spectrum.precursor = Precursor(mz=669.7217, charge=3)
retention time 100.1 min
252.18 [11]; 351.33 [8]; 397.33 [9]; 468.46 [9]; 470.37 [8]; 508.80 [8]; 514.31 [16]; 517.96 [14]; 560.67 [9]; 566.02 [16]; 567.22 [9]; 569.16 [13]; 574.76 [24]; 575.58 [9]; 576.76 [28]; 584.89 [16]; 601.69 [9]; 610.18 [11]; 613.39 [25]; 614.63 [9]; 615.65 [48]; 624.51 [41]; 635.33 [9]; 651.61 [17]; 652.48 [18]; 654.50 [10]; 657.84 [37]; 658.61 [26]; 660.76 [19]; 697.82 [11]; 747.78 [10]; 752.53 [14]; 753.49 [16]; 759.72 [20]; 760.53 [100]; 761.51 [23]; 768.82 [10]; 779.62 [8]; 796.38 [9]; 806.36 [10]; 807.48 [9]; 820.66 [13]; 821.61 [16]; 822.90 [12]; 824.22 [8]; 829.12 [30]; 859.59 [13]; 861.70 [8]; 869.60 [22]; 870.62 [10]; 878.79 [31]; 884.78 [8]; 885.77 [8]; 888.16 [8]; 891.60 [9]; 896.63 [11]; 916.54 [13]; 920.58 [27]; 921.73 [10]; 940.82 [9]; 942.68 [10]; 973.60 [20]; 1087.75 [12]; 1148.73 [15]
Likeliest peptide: ITALHTALVNGGVFVYVPK(+8)
Chance of being right: 0.99
Modified residues: a heavy SILAC label on K19 | Molecular formula: C89[13C]6H151N21[15N]2O24 | Mass error: -0.6 ppm | Share of listed intensity explained: 53% | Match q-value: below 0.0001 | Taxon: Staphylococcus aureus | Neutral mass: 2006.143 Da | Residues the ladder does not order: I1-A3, L4-L8, P18-K19
Fragment ions:
252.18 [11] [y2]; 351.33 [8] [y3]; 397.33 [9] [?]; 468.46 [9] [?]; 470.37 [8] [?]; 508.80 [8] [b10-H2O²⁺]; 514.31 [16] [y4]; 517.96 [14] [b10²⁺]; 560.67 [9] [?]; 566.02 [16] [b12-H2O²⁺]; 567.22 [9] [?]; 569.16 [13] [?]; 574.76 [24] [b12²⁺ or y16³⁺]; 575.58 [9] [?]; 576.76 [28] [?]; 584.89 [16] [?]; 601.69 [9] [?]; 610.18 [11] [?]; 613.39 [25] [y5]; 614.63 [9] [?]; 615.65 [48] [b13-H2O²⁺]; 624.51 [41] [b13²⁺]; 635.33 [9] [?]; 651.61 [17] [?]; 652.48 [18] [?]; 654.50 [10] [?]; 657.84 [37] [?]; 658.61 [26] [?]; 660.76 [19] [?]; 697.82 [11] [?]; 747.78 [10] [b15²⁺]; 752.53 [14] [?]; 753.49 [16] [?]; 759.72 [20] [?]; 760.53 [100] [y6]; 761.51 [23] [y6 iso1]; 768.82 [10] [?]; 779.62 [8] [?]; 796.38 [9] [?]; 806.36 [10] [?]; 807.48 [9] [?]; 820.66 [13] [?]; 821.61 [16] [b8]; 822.90 [12] [?]; 824.22 [8] [?]; 829.12 [30] [b16²⁺]; 859.59 [13] [y7]; 861.70 [8] [y16²⁺]; 869.60 [22] [b17-H2O²⁺]; 870.62 [10] [?]; 878.79 [31] [b17²⁺]; 884.78 [8] [?]; 885.77 [8] [?]; 888.16 [8] [?]; 891.60 [9] [?]; 896.63 [11] [?]; 916.54 [13] [y8]; 920.58 [27] [b9]; 921.73 [10] [b9 iso1]; 940.82 [9] [?]; 942.68 [10] [?]; 973.60 [20] [y9]; 1087.75 [12] [y10]; 1148.73 [15] [b12]

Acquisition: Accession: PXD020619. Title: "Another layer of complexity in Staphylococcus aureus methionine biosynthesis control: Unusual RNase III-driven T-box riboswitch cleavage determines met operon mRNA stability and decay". Source organism: Staphylococcus aureus subsp. aureus str. Newman. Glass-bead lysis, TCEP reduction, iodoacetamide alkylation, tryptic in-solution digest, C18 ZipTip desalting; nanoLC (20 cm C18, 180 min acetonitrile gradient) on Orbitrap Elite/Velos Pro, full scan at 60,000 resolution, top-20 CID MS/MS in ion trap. Protease: trypsin. Fragmentation method: CID. MS2 resolution: low (0.5 m/z tolerance).